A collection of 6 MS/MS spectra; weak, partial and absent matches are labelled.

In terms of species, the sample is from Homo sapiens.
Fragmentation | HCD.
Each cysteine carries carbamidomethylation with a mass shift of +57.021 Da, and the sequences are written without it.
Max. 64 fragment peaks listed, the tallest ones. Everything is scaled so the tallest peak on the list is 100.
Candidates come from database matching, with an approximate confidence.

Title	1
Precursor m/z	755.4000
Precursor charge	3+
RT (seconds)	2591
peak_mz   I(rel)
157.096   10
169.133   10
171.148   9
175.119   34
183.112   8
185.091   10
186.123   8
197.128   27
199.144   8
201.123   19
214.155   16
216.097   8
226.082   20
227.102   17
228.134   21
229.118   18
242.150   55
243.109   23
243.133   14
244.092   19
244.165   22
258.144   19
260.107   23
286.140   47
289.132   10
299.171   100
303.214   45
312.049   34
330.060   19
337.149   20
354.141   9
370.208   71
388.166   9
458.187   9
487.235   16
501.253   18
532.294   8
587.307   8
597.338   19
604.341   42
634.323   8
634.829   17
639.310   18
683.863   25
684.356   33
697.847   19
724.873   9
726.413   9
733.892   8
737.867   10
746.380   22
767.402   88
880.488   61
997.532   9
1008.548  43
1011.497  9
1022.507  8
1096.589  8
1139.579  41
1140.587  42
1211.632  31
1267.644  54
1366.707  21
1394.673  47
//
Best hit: ISAQQN(+0.98)RVVGAMQLYSVDRK (30%) or ISAQ(+0.98)QNRVVGAMQLYSVDRK (30%) or ISAQQ(+0.98)NRVVGAMQLYSVDRK (25%)
The doubt is over which residue is modified.
Fragment assignments, assuming the first:
mz,ion
183.11,b2-H2O+
201.12,b2+
228.13,int(VGA)
244.17,a3+
260.11,int(GAM)
303.21,y2+
388.17,int(GAMQ)
587.31,y5-NH3+
604.34,y5+
634.32,y11++
683.86,y12++
724.87,y13-NH3++
767.40,y6+
880.49,y7+
997.53,b9+
1008.55,y8+
1139.58,y9+
1140.59,y9+ isotope
1267.64,y11+
1366.71,y12+

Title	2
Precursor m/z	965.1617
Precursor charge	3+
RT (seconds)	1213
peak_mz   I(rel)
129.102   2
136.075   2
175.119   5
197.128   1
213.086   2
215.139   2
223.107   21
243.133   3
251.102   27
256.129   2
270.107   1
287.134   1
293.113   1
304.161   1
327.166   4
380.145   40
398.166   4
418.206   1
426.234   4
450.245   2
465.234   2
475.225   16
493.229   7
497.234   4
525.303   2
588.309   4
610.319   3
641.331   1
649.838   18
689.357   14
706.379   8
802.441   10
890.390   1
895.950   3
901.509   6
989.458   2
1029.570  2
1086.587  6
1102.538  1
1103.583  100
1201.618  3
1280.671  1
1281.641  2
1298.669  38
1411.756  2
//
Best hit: (+42.01)-ATVASSSSLEKSYELPDGQVITIGNER (90%)
Calculated mass: 2892.4353 Da
Bond coverage: 14 of 26
Protein match: POTE ankyrin domain family member F (POTEF, A5A3E0)
Fragment assignments:
mz,ion
136.08,immonium Y
175.12,y1+
270.11,int(PDG)
287.13,y2-NH3+
304.16,y2+
380.15,int(SYE)
398.17,int(PDGQ)
418.21,y3+
475.23,y4+
493.23,int(SYEL)
497.23,int(PDGQV)
588.31,y5+
610.32,int(PDGQVI)
641.33,y12-NH3++
649.84,y12++
689.36,y6+
706.38,y13++
802.44,y7+
895.95,y16++
901.51,y8+
1029.57,y9+
1086.59,y10+
1201.62,y11+
1281.64,y12-NH3+
1298.67,y12+
1411.76,y13+

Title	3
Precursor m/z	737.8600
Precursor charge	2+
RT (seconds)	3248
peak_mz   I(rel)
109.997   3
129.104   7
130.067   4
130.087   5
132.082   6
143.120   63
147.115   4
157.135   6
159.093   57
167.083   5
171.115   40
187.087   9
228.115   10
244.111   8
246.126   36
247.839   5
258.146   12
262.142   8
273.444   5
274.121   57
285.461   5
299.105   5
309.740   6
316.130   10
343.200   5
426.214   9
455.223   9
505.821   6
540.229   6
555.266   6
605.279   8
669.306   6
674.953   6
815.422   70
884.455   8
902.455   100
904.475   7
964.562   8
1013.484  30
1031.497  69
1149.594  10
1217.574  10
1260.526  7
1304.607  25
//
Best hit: GISWESPLDEVDK (99%)
Calculated mass: 1473.6987 Da
Bond coverage: 8 of 12
Protein match: Protein kinase C theta type (PRKCQ, Q04759)
Fragment assignments:
mz,ion
129.10,y1-H2O+
130.09,y1-NH3+
143.12,a2+
147.12,y1+
159.09,immonium W
171.12,b2+
246.13,int(SW-CO)
258.15,b3+
262.14,y2+
274.12,int(SW)
316.13,int(WE)
343.20,y3-H2O+
426.21,b4-H2O+
555.27,b5-H2O+
605.28,y5+
815.42,y7+
884.46,y8-H2O+
902.46,y8+
1013.48,y9-H2O+
1031.50,y9+
1217.57,y10+
1304.61,y11+

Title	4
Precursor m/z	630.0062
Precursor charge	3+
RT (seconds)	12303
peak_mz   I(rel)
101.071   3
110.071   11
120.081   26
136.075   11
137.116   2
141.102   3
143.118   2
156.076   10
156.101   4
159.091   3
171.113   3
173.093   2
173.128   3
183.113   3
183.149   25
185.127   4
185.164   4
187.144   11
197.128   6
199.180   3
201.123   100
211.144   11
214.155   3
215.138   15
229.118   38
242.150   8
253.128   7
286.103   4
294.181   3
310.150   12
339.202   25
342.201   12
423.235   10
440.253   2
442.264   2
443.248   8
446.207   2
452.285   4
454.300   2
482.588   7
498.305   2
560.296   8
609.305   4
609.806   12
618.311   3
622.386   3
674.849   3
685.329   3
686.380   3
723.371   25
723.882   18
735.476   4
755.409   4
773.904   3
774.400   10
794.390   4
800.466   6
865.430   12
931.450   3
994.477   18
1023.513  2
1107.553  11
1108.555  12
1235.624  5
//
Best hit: DILTPIQIEAAYHLGPH (99%)
Calculated mass: 1886.9890 Da
Bond coverage: 14 of 16
Protein match: Integrin alpha-4 (ITGA4, P13612)
Fragment assignments:
mz,ion
101.07,immonium Q
110.07,immonium H
136.08,immonium Y
143.12,int(LG-CO)
156.08,y1+
171.11,int(LG)
183.15,int(PI-CO)
187.14,int(LT-CO)
197.13,int(LT-H2O)
201.12,a2+
211.14,int(PI)
214.16,int(IQ-CO)
215.14,int(LT)
229.12,b2+
242.15,int(IQ)
253.13,y2+
310.15,y3+
339.20,int(PIQ)
342.20,b3+
423.24,y4+
440.25,int(TPIQ)
443.25,b4+
452.29,int(PIQI)
560.30,y5+
609.31,y11-H2O++
609.81,y11-NH3++
618.31,y11++
674.85,y12++
773.90,y14++
794.39,y7+
865.43,y8+
994.48,y9+
1107.55,y10+
1108.56,y10+ isotope
1235.62,y11+

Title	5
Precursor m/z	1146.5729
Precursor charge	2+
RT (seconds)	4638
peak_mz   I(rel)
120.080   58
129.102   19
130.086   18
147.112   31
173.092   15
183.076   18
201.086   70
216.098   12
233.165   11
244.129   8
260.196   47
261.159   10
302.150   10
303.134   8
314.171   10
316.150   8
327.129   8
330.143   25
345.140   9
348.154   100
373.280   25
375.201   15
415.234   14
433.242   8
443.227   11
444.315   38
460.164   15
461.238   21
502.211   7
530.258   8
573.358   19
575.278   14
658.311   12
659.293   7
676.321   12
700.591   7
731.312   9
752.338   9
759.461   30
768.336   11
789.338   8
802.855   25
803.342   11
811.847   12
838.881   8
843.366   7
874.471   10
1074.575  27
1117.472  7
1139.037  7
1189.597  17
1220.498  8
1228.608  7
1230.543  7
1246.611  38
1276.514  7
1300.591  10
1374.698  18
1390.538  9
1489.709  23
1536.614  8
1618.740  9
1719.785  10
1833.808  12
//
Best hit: EAFLLN(+0.98)EDLGDSLDSVEALLK (85%)
Calculated mass: 2291.1420 Da
Bond coverage: 9 of 20
Protein match: Spectrin alpha chain, non-erythrocytic 1 (SPTAN1, Q13813)
Fragment assignments:
mz,ion
120.08,immonium F
129.10,y1-H2O+
130.09,y1-NH3+
147.11,y1+
173.09,a2+
183.08,b2-H2O+
201.09,b2+
233.17,int(FL-CO)
260.20,y2+
261.16,int(FL)
314.17,int(EAL)
316.15,int(DSL)
330.14,b3-H2O+
348.15,b3+
373.28,y3+
433.24,a4+
443.23,b4-H2O+
444.32,y4+
461.24,b4+
573.36,y5+
759.46,y7+
1719.79,b16+

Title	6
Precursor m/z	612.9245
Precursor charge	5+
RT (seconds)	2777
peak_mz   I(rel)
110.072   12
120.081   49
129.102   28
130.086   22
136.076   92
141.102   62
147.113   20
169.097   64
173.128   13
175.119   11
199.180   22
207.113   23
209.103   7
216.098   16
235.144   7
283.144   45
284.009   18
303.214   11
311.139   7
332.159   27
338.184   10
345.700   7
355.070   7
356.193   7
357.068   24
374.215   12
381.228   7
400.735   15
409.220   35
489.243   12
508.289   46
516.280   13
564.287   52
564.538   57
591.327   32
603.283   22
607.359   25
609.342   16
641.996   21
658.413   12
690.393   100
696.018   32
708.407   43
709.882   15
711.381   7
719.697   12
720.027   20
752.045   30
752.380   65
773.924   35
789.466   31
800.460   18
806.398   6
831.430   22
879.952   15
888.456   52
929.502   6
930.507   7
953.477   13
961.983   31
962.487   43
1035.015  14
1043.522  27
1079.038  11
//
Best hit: VHSAVITVPAYFNDSQRQATKDAGTITGL (90%)
Calculated mass: 3059.5676 Da
Bond coverage: 9 of 28
Protein match: Heat shock-related 70 kDa protein 2 (HSPA2, P54652)
Fragment assignments:
mz,ion
110.07,immonium H
120.08,immonium F
136.08,immonium Y
345.70,b7-H2O++
516.28,y15+++
607.36,b6+
690.39,b7-H2O+
696.02,y19+++
708.41,b7+
719.70,y20+++
720.03,y20+++ isotope
752.05,y21+++
752.38,y21+++ isotope
773.92,y15++
789.47,b8-H2O+
831.43,y16++
888.46,y17++
953.48,y18-NH3++
961.98,y18++
962.49,y18++ isotope
1035.02,y19-NH3++
1043.52,y19++
1079.04,y20++